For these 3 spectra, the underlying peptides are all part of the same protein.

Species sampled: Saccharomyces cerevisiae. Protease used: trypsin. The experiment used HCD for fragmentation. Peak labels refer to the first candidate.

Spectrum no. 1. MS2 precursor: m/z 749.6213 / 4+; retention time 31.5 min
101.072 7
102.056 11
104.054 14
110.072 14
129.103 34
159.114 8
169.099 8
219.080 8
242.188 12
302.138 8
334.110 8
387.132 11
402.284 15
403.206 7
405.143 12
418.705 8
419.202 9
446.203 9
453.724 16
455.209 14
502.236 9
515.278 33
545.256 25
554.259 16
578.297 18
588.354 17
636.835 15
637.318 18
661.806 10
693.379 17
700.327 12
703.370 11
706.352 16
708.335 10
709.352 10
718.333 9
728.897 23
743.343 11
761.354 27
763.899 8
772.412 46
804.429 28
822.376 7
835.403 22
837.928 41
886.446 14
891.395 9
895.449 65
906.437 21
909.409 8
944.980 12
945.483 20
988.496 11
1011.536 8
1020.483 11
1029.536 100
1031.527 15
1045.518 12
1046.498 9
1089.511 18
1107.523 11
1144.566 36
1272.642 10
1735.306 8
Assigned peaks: 101.07 is Q immonium | 102.06 is E immonium | 104.05 is M immonium | 110.07 is H immonium | 129.10 is y1-18 | 219.08 is internal-MS | 242.19 is internal-LK | 302.14 is internal-SVD | 334.11 is internal-DMS | 402.28 is y3 | 403.21 is internal-MSAL | 405.14 is internal-DMSA | 453.72 is b8^2 | 502.24 is b9-17^2 | 515.28 is y9^2 | 545.26 is b10-18^2 | 554.26 is b10^2 | 578.30 is b5 | 588.35 is y5 | 636.84 is y11^2 | 693.38 is y12^2 | 703.37 is y6 | 706.35 is b6 | 728.90 is y13^2 | 763.90 is y14-17^2 | 772.41 is y14^2 | 804.43 is y7 | 835.40 is b7 | 837.93 is y15^2 | 886.45 is y16-18^2 | 895.45 is y16^2 | 906.44 is b8 | 944.98 is y17^2 | 945.48 is y17^2 M+1 | 988.50 is y18^2 | 1011.54 is y9-18 | 1020.48 is b9 | 1029.54 is y9 | 1045.52 is y19^2 | 1089.51 is b10-18 | 1107.52 is b10 | 1144.57 is y10
Top hit: TPHEIQEANSVDMSALKDPQTDADRVK [near certain]

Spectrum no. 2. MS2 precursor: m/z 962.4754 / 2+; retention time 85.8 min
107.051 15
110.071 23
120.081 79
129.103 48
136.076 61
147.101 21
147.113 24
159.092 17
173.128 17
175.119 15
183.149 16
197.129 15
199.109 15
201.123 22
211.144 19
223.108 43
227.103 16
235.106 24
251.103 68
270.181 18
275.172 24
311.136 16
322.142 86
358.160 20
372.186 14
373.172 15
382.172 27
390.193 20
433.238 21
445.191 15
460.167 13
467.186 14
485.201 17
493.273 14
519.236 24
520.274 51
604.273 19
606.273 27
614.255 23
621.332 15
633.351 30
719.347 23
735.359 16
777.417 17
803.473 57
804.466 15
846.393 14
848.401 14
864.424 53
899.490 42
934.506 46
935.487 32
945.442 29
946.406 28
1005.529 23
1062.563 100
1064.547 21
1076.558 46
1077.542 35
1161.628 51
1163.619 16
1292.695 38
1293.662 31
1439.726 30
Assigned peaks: 120.08 is F immonium | 129.10 is y1-18 | 136.08 is Y immonium | 147.11 is y1 | 201.12 is y2-17 | 223.11 is a2 | 235.11 is internal-YA | 251.10 is b2 | 275.17 is y3 | 322.14 is b3 | 433.24 is y5 | 467.19 is b4-18 | 485.20 is b4 | 520.27 is y6 | 614.26 is b5-18 | 633.35 is y7 | 803.47 is y9 | 934.51 is y10 | 1005.53 is y11 | 1062.56 is y12 | 1161.63 is y13 | 1292.70 is y14 | 1439.73 is y15
Top hit: SYAYFMVGAMGLLSSAGAK [near certain]

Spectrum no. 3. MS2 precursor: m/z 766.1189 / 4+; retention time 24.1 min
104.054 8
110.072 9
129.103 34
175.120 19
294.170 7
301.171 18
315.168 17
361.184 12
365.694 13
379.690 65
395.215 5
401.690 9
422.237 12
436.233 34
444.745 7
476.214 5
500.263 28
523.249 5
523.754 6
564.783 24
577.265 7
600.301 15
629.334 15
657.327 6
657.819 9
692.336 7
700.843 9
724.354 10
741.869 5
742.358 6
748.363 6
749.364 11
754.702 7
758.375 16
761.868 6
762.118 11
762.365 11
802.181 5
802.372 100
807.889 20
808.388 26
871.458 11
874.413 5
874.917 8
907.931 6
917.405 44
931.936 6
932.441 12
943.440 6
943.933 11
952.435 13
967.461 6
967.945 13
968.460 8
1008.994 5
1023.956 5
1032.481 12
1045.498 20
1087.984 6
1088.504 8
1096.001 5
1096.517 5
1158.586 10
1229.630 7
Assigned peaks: 104.05 is M immonium | 110.07 is H immonium | 175.12 is y1 | 294.17 is b2 | 315.17 is b5^2 | 361.18 is y3 | 379.69 is b6^2 | 395.22 is b3 | 401.69 is y7^2 | 436.23 is b7^2 | 476.21 is y4 | 500.26 is b8^2 | 523.25 is y9^2 | 523.75 is y9^2 M+1 | 564.78 is b9^2 | 577.27 is y5 | 600.30 is b10^2 | 629.33 is b5 | 657.33 is b11^2 | 692.34 is b12-17^2 | 700.84 is b12^2 | 724.35 is y13^2 | 741.87 is b13-17^2 | 758.38 is b6 | 761.87 is prec-17^4 | 762.12 is prec-17^4 M+1 | 762.37 is prec-17^4 M+2 | 802.37 is y7 | 807.89 is b14^2 | 808.39 is b14^2 M+1 | 871.46 is b7 | 874.92 is y16^2 | 907.93 is b16-18^2 | 917.41 is y8 | 931.94 is y17^2 | 932.44 is y17^2 M+1 | 943.44 is b17-18^2 | 943.93 is b17-17^2 | 952.44 is b17^2 | 967.46 is y18^2 | 1008.99 is b18^2 | 1045.50 is y9 | 1096.00 is y20^2 | 1158.59 is y10 | 1229.63 is y11
Top hit: HRTPHEIQEANSVDMSALKDPQTDADR [near certain]

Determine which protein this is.
Cytochrome b-c1 complex subunit Rieske, mitochondrial (RIP1, P08067).

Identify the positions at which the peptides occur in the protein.
SYAYFMVGAMGLLSSAGAK (54-72), HRTPHEIQEANSVDMSALKDPQTDADR (120-146), TPHEIQEANSVDMSALKDPQTDADRVK (122-148).

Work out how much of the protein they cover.
48 of 215 residues; coverage 22%.